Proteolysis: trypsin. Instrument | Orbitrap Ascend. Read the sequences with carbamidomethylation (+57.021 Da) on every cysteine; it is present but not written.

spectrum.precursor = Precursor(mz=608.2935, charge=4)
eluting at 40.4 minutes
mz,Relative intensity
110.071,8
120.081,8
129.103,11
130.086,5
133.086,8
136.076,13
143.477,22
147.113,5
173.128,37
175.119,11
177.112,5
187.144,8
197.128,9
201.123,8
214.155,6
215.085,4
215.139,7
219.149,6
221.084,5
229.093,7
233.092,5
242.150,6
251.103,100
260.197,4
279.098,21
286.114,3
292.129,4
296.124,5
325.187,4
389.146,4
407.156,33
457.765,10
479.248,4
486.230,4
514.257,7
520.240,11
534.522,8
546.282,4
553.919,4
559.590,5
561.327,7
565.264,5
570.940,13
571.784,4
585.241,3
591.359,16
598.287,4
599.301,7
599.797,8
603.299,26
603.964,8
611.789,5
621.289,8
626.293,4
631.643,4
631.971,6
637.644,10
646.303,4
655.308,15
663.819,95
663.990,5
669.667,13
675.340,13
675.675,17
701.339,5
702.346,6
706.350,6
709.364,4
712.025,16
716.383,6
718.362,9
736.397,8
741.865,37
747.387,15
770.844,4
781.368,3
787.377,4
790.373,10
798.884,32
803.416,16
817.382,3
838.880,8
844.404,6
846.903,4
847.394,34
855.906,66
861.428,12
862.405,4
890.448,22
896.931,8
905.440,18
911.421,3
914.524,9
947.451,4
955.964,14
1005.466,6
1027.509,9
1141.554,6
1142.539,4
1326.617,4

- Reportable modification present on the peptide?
  No, none to report.

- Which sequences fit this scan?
  DYQLTVNNGVNANHSSIGSFHR
Posterior probability: 0.99
Other contenders: -

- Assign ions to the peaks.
  y1: 175.12
y4: 546.28
y5: 603.30
y6: 716.38
y7: 803.42
y8: 890.45
y9: 1027.51
y9++: 514.26
y10: 1141.55
y12++: 663.82
y14++: 741.87
y15++: 798.88
y16++: 855.91
y16+++: 570.94
y17++: 905.44
y17+++: 603.96
y18++: 955.96
y18+++: 637.64
y19+++: 675.34
b2: 279.10
b3: 407.16
b4: 520.24
b5: 621.29
b9: 1005.47
y11-NH3++: 598.29
y12-NH3++: 655.31
y15-NH3++: 790.37
y16-H2O++: 846.90
y16-NH3++: 847.39
y17-NH3++: 896.93
y18-NH3++: 947.45
b3-H2O: 389.15
b6-H2O: 702.35
a2: 251.10
int. TV-CO: 173.13
int. LT-CO: 187.14
int. LT-H2O: 197.13
int. TV: 201.12
int. QL-CO: 214.16
int. LT: 215.14
int. NN: 229.09
int. QL: 242.15
int. NNG: 286.11
int. YQ: 292.13
Imm-H: 110.07
Imm-F: 120.08
Imm-Y: 136.08
y19+++ 13C: 675.68

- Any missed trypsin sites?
  Missed cleavages: none.

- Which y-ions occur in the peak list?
  y1, y4, y5, y6, y7, y8, y9, y10, y12, y14, y15, y16, y17, y18 and y19.